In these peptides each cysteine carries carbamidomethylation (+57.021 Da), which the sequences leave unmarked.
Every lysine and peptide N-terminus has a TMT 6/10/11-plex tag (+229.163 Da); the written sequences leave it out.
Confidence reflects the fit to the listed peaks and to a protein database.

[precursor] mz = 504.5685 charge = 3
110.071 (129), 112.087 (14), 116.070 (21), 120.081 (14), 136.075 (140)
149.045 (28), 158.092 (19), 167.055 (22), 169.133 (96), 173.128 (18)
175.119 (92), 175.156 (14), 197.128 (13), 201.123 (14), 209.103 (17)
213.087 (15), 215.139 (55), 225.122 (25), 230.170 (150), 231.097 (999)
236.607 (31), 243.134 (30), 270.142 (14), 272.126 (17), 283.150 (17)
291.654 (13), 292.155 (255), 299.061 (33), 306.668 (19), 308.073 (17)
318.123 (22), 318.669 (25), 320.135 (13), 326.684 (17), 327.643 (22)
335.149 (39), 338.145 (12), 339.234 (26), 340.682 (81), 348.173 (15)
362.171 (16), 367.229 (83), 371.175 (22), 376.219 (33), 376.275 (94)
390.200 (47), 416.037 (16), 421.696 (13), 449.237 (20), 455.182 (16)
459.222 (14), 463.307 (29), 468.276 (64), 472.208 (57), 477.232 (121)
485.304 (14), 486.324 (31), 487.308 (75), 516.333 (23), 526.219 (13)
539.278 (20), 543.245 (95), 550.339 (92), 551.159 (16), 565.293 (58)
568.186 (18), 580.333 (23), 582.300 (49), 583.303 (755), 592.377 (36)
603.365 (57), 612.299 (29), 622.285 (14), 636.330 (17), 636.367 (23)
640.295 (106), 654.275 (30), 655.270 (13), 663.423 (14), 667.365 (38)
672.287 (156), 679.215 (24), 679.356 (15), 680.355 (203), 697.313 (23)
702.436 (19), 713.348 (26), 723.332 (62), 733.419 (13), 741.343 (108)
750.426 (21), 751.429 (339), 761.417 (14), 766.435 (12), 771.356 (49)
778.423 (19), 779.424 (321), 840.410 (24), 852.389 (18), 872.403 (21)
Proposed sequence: CSYTVEAHCR
How sure: 99%
Modified residues: only the fixed ones; Formula: C59[13C]4H99N18[15N]O20S2; Monoisotopic mass: 1510.6860 Da; Error: -1.5 ppm; Cleavages seen: 9 of 9; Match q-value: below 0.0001; Observed mass: 1510.684 Da; Order not fixed by the main ion series: none
What each peak is: 672.287 y5; 230.170 tag ion; 136.075 Imm-Y; 110.071 Imm-H; 477.232 b2; 741.343 b4; 640.295 b3; 543.245 y4; 175.119 y1; 723.332 b4-H2O; 472.208 y3; 771.356 y6; 390.200 b1; 335.149 y2; 236.607 y3^2; 654.275 y5-H2O; 612.299 a3; 713.348 a4; 840.410 b5; 327.643 y5-H2O^2; 318.123 y2-NH3; 872.403 y7; 449.237 a2; 158.092 y1-NH3; 272.126 y4^2; 455.182 y3-NH3; 459.222 b2-H2O; 622.285 b3-H2O; 112.087 Imm-R-NH3; 526.219 y4-NH3; 320.135 internal EAH-H2O; 338.145 internal EAH

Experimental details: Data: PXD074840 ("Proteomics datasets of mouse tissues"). The material is from Mus musculus. Sample details: strain: C57BL/6N; sex: male and female mixed in TMT set. Digest: trypsin. Instrument = Orbitrap Exploris 240; fragmentation = HCD.